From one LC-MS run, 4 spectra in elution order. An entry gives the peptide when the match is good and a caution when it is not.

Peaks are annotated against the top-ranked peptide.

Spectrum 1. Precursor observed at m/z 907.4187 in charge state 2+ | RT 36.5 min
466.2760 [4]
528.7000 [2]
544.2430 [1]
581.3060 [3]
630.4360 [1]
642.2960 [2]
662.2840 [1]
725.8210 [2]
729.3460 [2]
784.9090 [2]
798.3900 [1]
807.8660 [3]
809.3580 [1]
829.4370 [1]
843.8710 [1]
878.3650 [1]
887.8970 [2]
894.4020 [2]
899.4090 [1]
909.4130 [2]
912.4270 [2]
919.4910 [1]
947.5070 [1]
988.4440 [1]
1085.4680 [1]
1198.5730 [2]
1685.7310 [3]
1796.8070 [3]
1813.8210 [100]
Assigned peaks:
466.2760 y3 +YRK
581.3060 y4 +D
1085.4680 y10
1198.5730 y11 +I
725.8210 y13(2+) +HD
729.3460 b6
988.4440 b9 +SGD
798.3900 b7-H2O
1813.8210 parent
Possible sequences:
#1 SLYHDISGDTSGDYRK, 90%
Mass error: -2.8 ppm | Bonds covered: 6 of 15 | Protein's organism: Homo sapiens | Measured neutral mass: 1812.823 Da | Residues the ladder does not order: S1-Y3, H4-D5, S7-D9, T10-G12, Y14-K16

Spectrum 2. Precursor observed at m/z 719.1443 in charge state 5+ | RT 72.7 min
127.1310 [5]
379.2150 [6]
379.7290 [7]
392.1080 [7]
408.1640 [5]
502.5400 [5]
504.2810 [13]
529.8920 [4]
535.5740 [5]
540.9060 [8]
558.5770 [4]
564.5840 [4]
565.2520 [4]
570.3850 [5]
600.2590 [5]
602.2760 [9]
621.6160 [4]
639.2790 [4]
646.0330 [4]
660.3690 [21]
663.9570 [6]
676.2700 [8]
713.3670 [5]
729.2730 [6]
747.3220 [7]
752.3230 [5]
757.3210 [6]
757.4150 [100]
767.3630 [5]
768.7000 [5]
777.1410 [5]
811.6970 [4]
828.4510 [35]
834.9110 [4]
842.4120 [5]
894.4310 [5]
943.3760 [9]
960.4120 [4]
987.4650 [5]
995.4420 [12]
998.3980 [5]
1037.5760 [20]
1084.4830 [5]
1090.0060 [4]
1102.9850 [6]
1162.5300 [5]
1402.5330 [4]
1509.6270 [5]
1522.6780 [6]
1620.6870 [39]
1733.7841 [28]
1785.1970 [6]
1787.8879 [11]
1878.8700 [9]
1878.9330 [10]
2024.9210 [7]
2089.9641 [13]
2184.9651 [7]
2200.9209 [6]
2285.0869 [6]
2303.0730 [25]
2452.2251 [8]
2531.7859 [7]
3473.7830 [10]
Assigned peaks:
504.2810 y4
660.3690 y6 +GV
757.4150 y7 +P
379.2150 y7(2+)
828.4510 y8 +A
1787.8879 y17
894.4310 y17(2+)
1620.6870 b13
540.9060 b13(3+)
1733.7841 b14 +L
602.2760 b15(3+) +A
995.4420 b17(2+) +GQ
2184.9651 b19-H2O
2285.0869 b20-NH3
Possible sequences:
#1 KNHEEEM[Oxidation]KEFSSQLAGQVNVEM[Oxidation]DAAPGVDLTR, 90%
Mass error: +6.5 ppm | Bonds covered: 8 of 31 | Protein's organism: Homo sapiens | Measured neutral mass: 3590.685 Da | Residues the ladder does not order: K1-Q13, G16-Q17, V18-A24, G27-V28, D29-R32

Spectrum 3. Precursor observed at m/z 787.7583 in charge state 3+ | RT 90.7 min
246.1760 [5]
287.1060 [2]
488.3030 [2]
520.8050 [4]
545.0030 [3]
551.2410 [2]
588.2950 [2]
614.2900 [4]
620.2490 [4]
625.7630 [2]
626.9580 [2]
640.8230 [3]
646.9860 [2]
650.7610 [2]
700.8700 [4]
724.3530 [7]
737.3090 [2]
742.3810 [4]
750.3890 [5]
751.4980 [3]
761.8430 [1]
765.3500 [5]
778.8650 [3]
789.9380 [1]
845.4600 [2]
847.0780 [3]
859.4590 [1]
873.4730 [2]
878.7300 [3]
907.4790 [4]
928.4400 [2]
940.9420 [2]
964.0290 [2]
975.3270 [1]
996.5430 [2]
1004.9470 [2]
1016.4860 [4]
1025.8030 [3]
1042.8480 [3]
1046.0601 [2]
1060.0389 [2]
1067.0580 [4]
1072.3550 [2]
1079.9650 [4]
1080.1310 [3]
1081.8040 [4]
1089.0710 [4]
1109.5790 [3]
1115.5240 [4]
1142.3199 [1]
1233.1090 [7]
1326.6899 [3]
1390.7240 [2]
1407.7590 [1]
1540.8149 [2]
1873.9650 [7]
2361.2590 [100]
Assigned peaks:
488.3030 y4
859.4590 y8
907.4790 y16(2+)
964.0290 y17(2+) +L
1089.0710 y19(2+) +SY
1873.9650 b17
2361.2590 parent
Possible sequences:
#1 LASYLEKVRALEEANADLEVK, 90%
Mass error: -2.4 ppm | Bonds covered: 5 of 20 | Protein's organism: Homo sapiens | Measured neutral mass: 2360.253 Da | Residues the ladder does not order: L1-A2, S3-Y4, E6-E13, A14-D17, L18-K21

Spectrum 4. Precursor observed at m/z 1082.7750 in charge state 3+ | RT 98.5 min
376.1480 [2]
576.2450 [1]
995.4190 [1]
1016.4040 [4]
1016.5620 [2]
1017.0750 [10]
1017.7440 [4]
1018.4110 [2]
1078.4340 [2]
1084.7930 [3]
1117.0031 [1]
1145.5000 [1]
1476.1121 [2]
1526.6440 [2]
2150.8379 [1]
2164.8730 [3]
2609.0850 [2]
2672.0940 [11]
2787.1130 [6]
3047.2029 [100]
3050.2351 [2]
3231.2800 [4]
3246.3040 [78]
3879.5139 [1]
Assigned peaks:
1018.4110 y16(2+)
2150.8379 y17 +D
2672.0940 y21
2787.1130 y22 +D
3047.2029 y24 +PY
1016.4040 y24(3+)
3246.3040 parent
376.1480 int PYD
Possible sequences:
#1 AQPYDPNFYDETYDYGGFTM[Oxidation]M[Oxidation]FDDRR, 60%
Measured neutral mass: 3245.303 Da

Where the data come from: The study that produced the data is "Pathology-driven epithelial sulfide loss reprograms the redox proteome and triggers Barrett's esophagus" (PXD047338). Origin (species): Homo sapiens. Proteins were cut into peptides with trypsin. The instrument used was timsTOF Pro 2.